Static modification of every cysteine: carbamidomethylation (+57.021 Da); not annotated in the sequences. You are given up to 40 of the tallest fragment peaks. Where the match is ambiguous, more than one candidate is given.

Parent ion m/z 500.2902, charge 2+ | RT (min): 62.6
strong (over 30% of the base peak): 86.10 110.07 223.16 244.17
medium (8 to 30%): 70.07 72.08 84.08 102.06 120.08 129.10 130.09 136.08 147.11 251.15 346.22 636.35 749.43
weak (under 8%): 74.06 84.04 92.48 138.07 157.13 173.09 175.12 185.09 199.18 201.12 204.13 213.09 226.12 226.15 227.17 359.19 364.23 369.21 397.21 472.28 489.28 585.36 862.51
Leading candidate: HLLFGSLGR
Match probability: 0.99
Formula: C46H74N14O11
Intensity explained: 58%
Cleavages seen: 5 of 8
Neutral mass: 998.566 Da
Fragment annotation: 175.12 y1, 489.28 y5, 636.35 y6, 749.43 y7, 862.51 y8, 251.15 b2, 364.23 b3, 346.22 b3-H2O, 223.16 a2, 199.18 int(LL-CO), 201.12 int(SL), 227.17 int(LL), 86.10 immonium L/I, 110.07 immonium H, 120.08 immonium F

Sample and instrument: The material is from Dicentrarchus labrax. Experimental condition: material: liver; time: 85 days of feeding. The proteins underwent trypsin digestion. The measurements were made on Q Exactive.